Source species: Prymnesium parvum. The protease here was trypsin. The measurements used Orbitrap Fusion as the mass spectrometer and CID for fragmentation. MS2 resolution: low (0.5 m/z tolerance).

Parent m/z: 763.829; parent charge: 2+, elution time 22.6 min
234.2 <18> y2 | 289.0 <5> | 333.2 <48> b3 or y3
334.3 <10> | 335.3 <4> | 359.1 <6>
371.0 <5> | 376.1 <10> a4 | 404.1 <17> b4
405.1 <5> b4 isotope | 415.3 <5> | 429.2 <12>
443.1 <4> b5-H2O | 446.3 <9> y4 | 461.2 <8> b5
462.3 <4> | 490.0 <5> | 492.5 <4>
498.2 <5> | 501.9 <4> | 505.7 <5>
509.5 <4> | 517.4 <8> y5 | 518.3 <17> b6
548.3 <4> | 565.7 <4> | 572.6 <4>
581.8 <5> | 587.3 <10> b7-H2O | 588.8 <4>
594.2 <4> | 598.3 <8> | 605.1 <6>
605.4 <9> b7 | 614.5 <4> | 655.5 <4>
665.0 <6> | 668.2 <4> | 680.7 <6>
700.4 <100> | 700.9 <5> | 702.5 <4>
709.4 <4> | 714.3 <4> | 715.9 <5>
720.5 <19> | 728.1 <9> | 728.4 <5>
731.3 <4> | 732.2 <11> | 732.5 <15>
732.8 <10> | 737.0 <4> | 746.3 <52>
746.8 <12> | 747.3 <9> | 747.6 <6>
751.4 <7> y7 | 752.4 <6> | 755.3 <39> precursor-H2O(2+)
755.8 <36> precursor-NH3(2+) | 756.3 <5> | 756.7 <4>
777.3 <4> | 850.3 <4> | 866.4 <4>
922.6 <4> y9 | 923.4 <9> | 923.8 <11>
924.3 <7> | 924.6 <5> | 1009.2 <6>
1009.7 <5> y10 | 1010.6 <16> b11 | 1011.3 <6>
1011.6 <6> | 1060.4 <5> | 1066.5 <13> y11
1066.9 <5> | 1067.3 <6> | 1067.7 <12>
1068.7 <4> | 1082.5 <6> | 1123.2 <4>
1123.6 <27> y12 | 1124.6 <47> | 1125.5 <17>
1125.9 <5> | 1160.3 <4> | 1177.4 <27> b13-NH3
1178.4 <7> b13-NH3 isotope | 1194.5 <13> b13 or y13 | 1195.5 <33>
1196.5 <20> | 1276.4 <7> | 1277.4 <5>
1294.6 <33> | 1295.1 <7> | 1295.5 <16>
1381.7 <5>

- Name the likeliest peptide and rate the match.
  1) C[Carbamidomethyl]GDAGGSGNSM[Oxidation]AIVSK	very high

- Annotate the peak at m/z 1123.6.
  The m/z 1123.6 peak is y12, meaning the last 12 residues (GGSGNSMAIVSK), charge 1+.